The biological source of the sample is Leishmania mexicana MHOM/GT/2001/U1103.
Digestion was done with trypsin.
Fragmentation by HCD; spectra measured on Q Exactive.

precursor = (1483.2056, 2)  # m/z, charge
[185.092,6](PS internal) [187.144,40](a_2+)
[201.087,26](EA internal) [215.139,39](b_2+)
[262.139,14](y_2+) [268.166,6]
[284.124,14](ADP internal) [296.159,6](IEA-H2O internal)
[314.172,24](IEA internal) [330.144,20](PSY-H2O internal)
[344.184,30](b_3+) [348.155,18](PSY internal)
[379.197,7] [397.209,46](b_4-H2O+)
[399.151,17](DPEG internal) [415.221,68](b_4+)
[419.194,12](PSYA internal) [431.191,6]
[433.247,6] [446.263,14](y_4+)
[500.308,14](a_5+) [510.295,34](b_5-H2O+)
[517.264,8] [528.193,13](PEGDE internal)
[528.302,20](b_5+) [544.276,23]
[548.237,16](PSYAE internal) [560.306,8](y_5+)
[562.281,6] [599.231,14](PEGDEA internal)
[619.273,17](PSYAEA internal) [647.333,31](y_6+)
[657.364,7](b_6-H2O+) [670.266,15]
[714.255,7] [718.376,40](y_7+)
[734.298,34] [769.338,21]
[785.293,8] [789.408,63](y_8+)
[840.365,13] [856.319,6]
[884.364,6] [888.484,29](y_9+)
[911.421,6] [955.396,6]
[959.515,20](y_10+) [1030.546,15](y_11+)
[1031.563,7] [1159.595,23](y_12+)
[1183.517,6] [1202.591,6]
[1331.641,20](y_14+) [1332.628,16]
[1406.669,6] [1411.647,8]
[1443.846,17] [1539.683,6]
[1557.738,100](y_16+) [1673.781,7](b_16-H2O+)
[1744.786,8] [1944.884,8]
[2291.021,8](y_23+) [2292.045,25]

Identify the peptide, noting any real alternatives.
TIEALFPSYAEADPEGDEAAVAASNALDK
Posterior probability: 99%

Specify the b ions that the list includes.
b2, b3, b4 and b5.

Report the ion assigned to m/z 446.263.
m/z 446.263: y_4+, the last 4 residues (ALDK), charge 1+.